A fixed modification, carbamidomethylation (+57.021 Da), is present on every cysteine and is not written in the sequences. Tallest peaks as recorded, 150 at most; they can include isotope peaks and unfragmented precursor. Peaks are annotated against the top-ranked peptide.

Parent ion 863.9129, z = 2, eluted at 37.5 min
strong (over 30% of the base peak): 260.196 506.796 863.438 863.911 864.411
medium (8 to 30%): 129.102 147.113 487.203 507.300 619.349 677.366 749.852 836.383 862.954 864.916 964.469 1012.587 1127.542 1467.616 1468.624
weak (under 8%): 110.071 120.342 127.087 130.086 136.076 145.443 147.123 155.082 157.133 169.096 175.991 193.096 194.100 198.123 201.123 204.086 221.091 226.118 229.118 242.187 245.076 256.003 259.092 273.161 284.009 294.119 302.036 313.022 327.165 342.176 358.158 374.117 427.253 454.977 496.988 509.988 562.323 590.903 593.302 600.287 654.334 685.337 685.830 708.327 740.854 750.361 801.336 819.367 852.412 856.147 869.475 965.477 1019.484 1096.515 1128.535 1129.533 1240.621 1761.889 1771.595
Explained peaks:
- 147.113: y1 +K
- 260.196: y2 +L
- 593.302: y5 +SMD
- 708.327: y6 +D
- 836.383: y7 +Q
- 964.469: y8 +K
- 1127.542: y9 +Y
- 1240.621: y10 +L
- 685.337: y11^2 +E
- 749.852: y12^2 +E
- 229.118: b2 +LD
- 358.158: b3 +E
- 487.203: b4 +E
- 600.287: b5 +L
- 1467.616: b12
- 129.102: y1-H2O
- 130.086: y1-NH3
- 242.187: y2-H2O
- 740.854: y12-H2O^2
- 201.123: a2
- 863.911: p^2
- 245.076: internal DE
- 259.092: internal EE
- 374.117: internal DEE
- 136.076: imm(Y)
- 864.411: p^2 M+1
- 864.916: p^2 M+2
- 965.477: y8 M+1
- 1468.624: b12 M+1
Hits:
#1 LDEELYKQDSMDLK, probability 0.99
Elemental formula: C74H119N17O28S
Calculated mass: 1725.8131 Da
Precursor mass error: -1.1 ppm
Cleavages seen: 10 of 13
Protein: Glutamine--fructose-6-phosphate aminotransferase [isomerizing] 2 (GFPT2, O94808)
Species: Homo sapiens
Measured neutral mass: 1725.811 Da
Residues whose order the peaks leave open: L1-D2, S10-D12

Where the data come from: The material is from Homo sapiens. The technique used to fragment the peptides was HCD.